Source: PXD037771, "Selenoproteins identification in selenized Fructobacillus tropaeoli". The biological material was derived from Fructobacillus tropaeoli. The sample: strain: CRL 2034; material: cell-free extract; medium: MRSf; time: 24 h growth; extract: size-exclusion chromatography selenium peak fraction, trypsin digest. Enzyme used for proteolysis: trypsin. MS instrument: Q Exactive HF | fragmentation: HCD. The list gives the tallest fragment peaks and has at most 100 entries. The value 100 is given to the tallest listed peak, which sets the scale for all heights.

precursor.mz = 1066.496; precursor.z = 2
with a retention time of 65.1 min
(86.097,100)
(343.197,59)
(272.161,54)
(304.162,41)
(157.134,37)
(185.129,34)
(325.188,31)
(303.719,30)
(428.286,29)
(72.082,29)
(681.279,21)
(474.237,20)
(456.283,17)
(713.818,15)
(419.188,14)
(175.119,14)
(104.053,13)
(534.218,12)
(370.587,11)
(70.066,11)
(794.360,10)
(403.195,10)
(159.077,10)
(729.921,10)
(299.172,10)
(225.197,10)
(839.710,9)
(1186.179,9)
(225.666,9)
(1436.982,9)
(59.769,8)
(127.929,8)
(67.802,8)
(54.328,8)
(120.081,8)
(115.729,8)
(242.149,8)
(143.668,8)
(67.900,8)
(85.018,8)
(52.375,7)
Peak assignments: y1 +R 175.119; y2 +E 304.162; y3 +D 419.188; y4 +D 534.218; y5 +F 681.279; y6 +I 794.360; b2 +AI 185.129; b4 +TG 343.197; b5 +L 456.283; b4-H2O 325.188; a2 157.134; a5 428.286; internal-TG 159.077; internal-ITG 272.161; imm. L/I 86.097; imm. M 104.053; imm. F 120.081
Hits:
1. AITGLMSYSDGEIIFDDER: 99%
Chemical formula: C92H142N22O34S | Explained intensity: 65% | Bonds covered: 9 of 18 | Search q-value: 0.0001 | Protein: ABC transporter ATP-binding protein (FTRO_0070210, A0A3F3HC81) | Residues: 48-66 | Species: Fructobacillus tropaeoli | Neutral mass: 2130.977 Da